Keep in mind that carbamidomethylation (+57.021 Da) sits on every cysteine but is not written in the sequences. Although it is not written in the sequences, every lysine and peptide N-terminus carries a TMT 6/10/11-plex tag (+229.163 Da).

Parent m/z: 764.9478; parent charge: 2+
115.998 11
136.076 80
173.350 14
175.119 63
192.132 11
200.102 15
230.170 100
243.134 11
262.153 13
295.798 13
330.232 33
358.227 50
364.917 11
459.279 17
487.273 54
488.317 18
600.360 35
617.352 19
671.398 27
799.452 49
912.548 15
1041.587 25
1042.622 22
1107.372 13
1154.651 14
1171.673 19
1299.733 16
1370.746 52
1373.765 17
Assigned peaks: y1 = 175.119; int AQ = 200.102; cleaved tag = 230.170; int EL = 243.134; y2 = 262.153; a1 = 330.232; b1 = 358.227; a2 = 459.279; b2 = 487.273; y4 = 488.317; b3 = 600.360; y5 = 617.352; b4 = 671.398; b5 = 799.452; b6 = 912.548; b7 = 1041.587; y9 = 1042.622; b8 = 1154.651; y10 = 1171.673
Possible peptides:
1. QELAQLELISR	very strong
Calculated monoisotopic mass: 1527.8823 Da
Error: -0.8 ppm
Cleavages seen: 10 of 10
Specificity: one end was not made by the enzyme
Residues whose order the peaks leave open: none

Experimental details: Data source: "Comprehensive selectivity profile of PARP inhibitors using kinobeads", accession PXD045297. Sample species: Homo sapiens. Recorded for this sample: material: lysate mix of HEK293, K-562, HepG2 cells and placenta; method: kinobeads pull-down, TMT labelled. The protease here was trypsin.